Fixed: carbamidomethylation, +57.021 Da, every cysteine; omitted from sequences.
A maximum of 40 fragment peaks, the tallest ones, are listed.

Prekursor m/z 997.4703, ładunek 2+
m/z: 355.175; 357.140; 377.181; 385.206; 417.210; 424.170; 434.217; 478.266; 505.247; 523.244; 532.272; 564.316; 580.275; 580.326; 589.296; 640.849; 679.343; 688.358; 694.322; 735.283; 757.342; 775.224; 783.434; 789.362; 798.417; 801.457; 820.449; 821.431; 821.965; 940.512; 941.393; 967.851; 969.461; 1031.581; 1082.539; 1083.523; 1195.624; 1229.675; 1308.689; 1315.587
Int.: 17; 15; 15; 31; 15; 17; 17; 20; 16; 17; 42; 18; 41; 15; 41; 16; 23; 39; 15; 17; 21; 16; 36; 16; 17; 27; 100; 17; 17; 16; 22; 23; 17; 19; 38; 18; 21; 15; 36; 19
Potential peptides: {"AVDVFFPPEAQNDFPVAM": 0.60}
What each peak is: 532.272: b5; 385.206: b4; 679.343: b6; 1315.587: y12; 417.210: y4

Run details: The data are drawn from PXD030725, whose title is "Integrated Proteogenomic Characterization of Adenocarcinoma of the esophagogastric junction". Source organism: Homo sapiens. Sample conditions: material: esophagogastric junction tissue. Digestion protease: trypsin. Which instrument? autoflex.